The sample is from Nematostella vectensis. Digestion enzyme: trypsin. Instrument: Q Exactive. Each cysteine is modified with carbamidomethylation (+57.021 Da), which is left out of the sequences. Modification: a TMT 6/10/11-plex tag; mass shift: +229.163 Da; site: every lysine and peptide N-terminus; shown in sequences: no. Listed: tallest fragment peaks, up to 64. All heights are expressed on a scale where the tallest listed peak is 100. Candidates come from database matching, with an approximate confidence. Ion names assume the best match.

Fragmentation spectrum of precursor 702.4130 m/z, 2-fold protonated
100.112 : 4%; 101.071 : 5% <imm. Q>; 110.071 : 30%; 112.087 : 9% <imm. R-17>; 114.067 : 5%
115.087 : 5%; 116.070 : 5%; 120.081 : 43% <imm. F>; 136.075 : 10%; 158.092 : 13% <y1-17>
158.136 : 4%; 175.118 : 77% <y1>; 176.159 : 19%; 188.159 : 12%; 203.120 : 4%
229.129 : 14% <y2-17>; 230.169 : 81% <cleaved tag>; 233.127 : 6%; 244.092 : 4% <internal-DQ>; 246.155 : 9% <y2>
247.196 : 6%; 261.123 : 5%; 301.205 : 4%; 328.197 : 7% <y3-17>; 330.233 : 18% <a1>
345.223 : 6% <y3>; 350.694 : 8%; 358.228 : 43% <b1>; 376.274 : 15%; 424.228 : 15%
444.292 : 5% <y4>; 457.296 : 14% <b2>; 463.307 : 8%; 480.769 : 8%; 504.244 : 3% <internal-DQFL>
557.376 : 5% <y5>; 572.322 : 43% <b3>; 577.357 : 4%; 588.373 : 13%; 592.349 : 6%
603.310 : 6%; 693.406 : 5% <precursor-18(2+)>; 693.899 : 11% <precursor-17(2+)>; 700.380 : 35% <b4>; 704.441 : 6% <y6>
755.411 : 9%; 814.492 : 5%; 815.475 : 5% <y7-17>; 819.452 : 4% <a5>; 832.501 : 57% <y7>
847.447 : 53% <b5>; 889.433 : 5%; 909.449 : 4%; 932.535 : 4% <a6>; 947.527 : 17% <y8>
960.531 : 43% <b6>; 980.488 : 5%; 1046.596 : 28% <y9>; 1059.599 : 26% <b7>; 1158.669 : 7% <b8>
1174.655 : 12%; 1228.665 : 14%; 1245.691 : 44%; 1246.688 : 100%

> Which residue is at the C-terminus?
Arginine (R)

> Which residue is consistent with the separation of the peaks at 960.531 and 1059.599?
Here the gap is 99.068, a match for valine (V) with its residue mass of 99.068.

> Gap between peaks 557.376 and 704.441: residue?
Gap 147.065: phenylalanine (F), residue mass 147.068.

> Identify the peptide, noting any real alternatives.
QVDQFLVVAR
Probability correct: 0.99

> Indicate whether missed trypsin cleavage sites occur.
No missed sites.

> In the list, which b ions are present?
b1, b2, b3, b4, b5, b6, b7 and b8.

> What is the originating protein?
Uncharacterized protein (NEMVEDRAFT_v1g107943, A7S7M6), residues 184 to 193.